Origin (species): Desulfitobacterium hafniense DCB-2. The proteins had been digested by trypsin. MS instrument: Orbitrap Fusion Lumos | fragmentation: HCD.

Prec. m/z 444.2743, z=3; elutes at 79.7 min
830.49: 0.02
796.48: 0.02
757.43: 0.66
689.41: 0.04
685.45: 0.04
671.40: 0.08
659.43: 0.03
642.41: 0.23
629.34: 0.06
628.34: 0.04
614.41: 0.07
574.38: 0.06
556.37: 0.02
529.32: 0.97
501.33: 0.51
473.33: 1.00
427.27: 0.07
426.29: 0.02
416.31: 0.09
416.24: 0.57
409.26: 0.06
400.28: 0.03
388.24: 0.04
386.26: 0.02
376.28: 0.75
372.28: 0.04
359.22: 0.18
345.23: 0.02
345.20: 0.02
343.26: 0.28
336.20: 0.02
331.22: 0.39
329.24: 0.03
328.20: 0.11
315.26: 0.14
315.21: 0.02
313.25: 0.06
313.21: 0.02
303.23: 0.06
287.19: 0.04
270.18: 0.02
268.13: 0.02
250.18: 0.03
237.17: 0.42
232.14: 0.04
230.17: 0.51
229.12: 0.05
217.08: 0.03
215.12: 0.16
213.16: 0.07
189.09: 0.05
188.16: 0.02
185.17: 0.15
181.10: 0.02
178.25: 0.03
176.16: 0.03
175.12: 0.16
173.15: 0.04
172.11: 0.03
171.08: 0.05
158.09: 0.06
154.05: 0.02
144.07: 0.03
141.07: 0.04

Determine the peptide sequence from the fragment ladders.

Neutral precursor mass: 1329.801 Da, from m/z 444.2743 at charge 3+.

Take water plus a proton (19.018) as the start and read the y series from the C-terminus:
y1 376.28: +357.26 = K(+229.16)
y2 473.33: +97.05 = P
y3 574.38: +101.05 = T
y4 689.41: +115.03 = D
Mass difference, last y ion to MH+: 641.40 = a gap that this step does not resolve

The b-ion series, read from the N-terminus, with a start of 1.007 (one proton):
b1 359.22: +358.21 = E with the terminal +229.16
b2 416.24: +57.02 = G
b3 529.32: +113.08 = L/I
b4 642.41: +113.09 = L/I
b5 757.43: +115.02 = D
Final b -> MH+ less water: 555.37 = a gap that this step does not resolve

We match the spectrum to [TMT6plex]-EGLLDTPK[TMT6plex], calculated mass 1329.791 Da. The masses do not tell L from I, so that choice is not read from the ladders.

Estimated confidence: 0.99
Peak assignments: 189.09 = int(DT-CO), 217.08 = int(DT), 229.12 = int(LD), 230.17 = cleaved tag, 237.17 = y2^2+, 331.22 = a1, 336.20 = y4-H2O^2+, 359.22 = b1, 376.28 = y1, 388.24 = a2, 416.24 = b2, 473.33 = y2, 501.33 = a3, 529.32 = b3, 556.37 = y3-H2O, 574.38 = y3, 614.41 = a4, 642.41 = b4, 671.40 = y4-H2O, 689.41 = y4, 757.43 = b5